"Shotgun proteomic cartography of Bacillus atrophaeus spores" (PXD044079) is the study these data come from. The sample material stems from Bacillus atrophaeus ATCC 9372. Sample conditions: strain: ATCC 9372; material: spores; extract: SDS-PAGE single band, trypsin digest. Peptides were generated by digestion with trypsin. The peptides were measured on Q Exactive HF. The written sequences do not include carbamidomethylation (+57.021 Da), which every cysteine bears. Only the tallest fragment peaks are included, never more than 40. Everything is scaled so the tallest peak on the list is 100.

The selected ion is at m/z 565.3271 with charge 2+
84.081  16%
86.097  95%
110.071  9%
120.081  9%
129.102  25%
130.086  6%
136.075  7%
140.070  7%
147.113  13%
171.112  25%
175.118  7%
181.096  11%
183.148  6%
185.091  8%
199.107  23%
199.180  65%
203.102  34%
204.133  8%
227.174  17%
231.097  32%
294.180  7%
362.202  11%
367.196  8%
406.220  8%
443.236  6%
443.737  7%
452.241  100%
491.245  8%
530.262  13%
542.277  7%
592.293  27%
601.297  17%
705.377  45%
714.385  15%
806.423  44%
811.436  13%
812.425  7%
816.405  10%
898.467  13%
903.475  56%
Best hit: LLPTLTESQK
Assignment confidence: almost certain, 99%
Calculated mass: 1128.6390 Da | Mass error: +0.5 ppm | Protein's organism: Bacillus atrophaeus | Neutral mass: 1128.640 Da | Residues the ladder does not order: S8-Q9
Fragment matches:
84.08  Imm-K-NH3
86.10  Imm-L/I
129.10  y1-H2O
130.09  y1-NH3
147.11  y1
171.11  PT-CO internal
181.10  PT-H2O internal
199.11  PT internal
199.18  a2
227.17  b2
362.20  y3
443.24  y8-H2O++
443.74  y8-H2O++ M+1
452.24  y8++
491.25  y4
542.28  PTLTE internal
592.29  y5
705.38  y6
806.42  y7
903.48  y8
Further peaks fit a co-eluting peptide: TESPLAYYGK, 2+, precursor 564.78. Ions: y2 204.13, b2 231.10, y3 367.20, y4 530.26, y5 601.30, y6 714.39, y7 811.44, y8 898.47